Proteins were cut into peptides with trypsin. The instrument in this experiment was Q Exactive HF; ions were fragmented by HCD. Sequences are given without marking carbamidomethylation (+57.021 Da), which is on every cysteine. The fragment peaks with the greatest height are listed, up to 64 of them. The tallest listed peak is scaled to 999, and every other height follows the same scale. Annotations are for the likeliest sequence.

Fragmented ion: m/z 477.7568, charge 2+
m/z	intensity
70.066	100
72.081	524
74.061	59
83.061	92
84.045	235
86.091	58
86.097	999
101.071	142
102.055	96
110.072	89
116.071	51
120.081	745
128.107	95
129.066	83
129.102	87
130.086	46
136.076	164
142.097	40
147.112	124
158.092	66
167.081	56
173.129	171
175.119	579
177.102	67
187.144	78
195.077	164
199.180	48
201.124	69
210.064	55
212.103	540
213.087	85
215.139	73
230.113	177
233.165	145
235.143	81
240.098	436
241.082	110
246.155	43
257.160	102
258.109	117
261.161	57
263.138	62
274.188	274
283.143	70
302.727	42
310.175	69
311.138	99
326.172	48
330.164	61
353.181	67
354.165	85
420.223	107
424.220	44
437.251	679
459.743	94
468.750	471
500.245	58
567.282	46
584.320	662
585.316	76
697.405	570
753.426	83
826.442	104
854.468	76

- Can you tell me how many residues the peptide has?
  7 residues long.

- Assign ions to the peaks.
  86.10 [imm L/I], 120.08 [imm F], 437.25 [y3], 584.32 [y4], 175.12 [y1], 697.41 [y5], 72.08 [imm V], 468.75 [precursor-H2O^2+], 240.10 [b2-H2O], 274.19 [y2], 84.05 [imm E-H2O], 230.11 [a2], 136.08 [imm Y], 233.17 [int. LF-CO], 101.07 [a1], 258.11 [b2], 241.08 [b2-NH3], 420.22 [y3-NH3], 826.44 [y6], 257.16 [y2-NH3], 311.14 [int. FY], 102.06 [imm E], 354.17 [b3-NH3], 235.14 [int. YV-CO], 283.14 [int. FY-CO], 353.18 [b3-H2O], 158.09 [y1-NH3], 263.14 [int. YV], 261.16 [int. LF], 424.22 [int. LFY]

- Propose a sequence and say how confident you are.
  QELFYVR
P(correct): 0.99

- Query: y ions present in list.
  y1, y2, y3, y4, y5 and y6.

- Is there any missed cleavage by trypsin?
  Missed sites: 0.